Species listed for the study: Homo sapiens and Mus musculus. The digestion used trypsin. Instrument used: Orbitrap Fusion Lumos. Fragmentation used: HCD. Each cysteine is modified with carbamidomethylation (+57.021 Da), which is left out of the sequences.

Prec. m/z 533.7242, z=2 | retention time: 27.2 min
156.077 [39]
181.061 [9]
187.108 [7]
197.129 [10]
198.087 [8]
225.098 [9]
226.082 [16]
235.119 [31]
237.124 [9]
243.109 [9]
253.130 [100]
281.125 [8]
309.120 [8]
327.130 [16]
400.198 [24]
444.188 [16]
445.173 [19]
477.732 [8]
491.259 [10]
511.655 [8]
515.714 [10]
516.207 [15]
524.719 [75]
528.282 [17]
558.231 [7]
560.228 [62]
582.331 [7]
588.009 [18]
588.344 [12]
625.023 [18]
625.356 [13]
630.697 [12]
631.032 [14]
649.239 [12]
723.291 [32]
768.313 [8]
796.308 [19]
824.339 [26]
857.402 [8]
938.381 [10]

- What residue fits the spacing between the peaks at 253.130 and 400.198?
  Gap 147.068: phenylalanine (F), residue mass 147.068.

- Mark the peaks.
  156.077 → y1 +H
253.130 → y2 +P
400.198 → y3 +F
560.228 → y4 +C
723.291 → y5 +Y
824.339 → y6 +T
938.381 → y7 +N
243.109 → b2 +QN
235.119 → y2-H2O
225.098 → b2-H2O
226.082 → b2-NH3
327.130 → b3-NH3
649.239 → b5-H2O
796.308 → b6-H2O
524.719 → prec-H2O 2+

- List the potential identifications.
  QNTYCFPH (confidence 99%)

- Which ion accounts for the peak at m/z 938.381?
  m/z 938.381 is assigned as y7, that is, the last 7 residues (NTYCFPH), charge 1+.